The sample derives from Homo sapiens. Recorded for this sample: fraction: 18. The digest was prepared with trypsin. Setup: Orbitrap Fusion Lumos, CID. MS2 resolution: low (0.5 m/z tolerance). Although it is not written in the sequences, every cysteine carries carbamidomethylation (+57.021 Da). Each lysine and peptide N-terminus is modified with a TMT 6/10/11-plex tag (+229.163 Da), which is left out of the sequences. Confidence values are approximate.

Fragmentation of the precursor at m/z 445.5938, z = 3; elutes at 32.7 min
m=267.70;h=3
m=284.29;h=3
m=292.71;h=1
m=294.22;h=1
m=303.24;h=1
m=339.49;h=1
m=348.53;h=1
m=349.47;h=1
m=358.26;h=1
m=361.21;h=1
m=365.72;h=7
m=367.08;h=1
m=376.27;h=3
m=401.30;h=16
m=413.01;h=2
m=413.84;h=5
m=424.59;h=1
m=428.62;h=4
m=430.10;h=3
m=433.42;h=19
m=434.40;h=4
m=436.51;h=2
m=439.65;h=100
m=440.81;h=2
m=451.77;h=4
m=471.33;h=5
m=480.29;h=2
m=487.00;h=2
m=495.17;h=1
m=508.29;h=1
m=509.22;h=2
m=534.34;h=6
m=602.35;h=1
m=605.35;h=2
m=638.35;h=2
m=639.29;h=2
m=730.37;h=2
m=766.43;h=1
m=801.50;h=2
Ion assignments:
y1 +K: 376.27
y2 +G: 433.42
y3 +T: 534.34
y3++: 267.70
b5: 730.37
b5++: 365.72
b6++ +A: 401.30
b7++ +T: 451.77
b8++ +G: 480.29
b8-H2O++: 471.33
precursor-H2O+++: 439.65
y2 M+1: 434.40
Rank 1: DVSAQATGK (confidence 0.99)
Modified residues: only the fixed ones; Theoretical neutral mass: 1333.7607 Da; Mass error: -0.9 ppm; Intensity explained: 79%; Source protein: Alanine--tRNA ligase, cytoplasmic (AARS1, P49588); Precursor neutral mass: 1333.760 Da; Residues whose order the peaks leave open: D1-Q5